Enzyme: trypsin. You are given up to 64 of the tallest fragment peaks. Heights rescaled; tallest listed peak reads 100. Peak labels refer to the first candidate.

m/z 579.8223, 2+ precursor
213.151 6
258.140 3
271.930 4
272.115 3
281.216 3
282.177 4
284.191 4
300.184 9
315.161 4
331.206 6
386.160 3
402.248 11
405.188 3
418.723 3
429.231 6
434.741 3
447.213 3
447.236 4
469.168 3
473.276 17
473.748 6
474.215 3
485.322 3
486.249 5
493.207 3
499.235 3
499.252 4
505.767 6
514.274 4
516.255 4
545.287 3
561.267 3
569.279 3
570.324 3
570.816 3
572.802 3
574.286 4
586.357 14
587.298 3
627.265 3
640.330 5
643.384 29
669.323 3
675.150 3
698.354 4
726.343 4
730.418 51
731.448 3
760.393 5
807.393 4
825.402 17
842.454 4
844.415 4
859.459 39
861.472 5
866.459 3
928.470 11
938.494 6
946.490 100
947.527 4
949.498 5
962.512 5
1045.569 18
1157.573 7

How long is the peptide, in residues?
Residues: 12.

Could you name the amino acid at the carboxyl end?
Arginine [R].

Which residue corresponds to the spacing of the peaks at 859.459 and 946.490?
The distance between the peaks is 87.031, which fits the residue mass of serine (S), 87.032.

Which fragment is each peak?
{"b3-18": 282.18, "b3": 300.18, "y3": 331.21, "y4": 402.25, "b4": 429.23, "y5": 473.28, "y10^2+": 473.75, "y11-18^2+": 514.27, "b5": 516.26, "precursor-18^2+": 570.82, "y6": 586.36, "y7": 643.38, "y8": 730.42, "y9": 859.46, "y10-18": 928.47, "y10": 946.49, "y11": 1045.57}

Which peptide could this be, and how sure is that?
IVSESGIAAGVR, firm

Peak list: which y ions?
y3, y4, y5, y6, y7, y8, y9, y10 and y11.

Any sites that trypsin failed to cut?
No, none.

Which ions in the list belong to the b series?
b3, b4 and b5.